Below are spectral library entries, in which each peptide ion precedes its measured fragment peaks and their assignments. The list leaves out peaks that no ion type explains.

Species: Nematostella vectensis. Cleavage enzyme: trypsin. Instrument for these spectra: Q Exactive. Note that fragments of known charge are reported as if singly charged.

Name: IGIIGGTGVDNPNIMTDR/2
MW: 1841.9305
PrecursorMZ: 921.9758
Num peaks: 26
143.118 5 a2
171.113 11 b2
175.119 16 y1
228.135 5 internal-NI
284.197 58 b3
290.145 5 y2
329.181 5 internal-IGGT
341.218 13 internal-GIIG
369.286 13 a4
391.192 17 y3
397.284 6 b4
522.234 31 y4
594.365 4 b7-H2O
635.316 7 y5
749.358 7 y6
846.413 55 y7
960.457 46 y8
1075.482 46 y9
1174.551 15 y10
1231.574 46 y11
1332.622 20 y12
1389.644 34 y13
1428.655 23 y14-H2O
1446.664 100 y14
1541.739 8 y15-H2O
1559.746 12 y15
Match confidence: 99%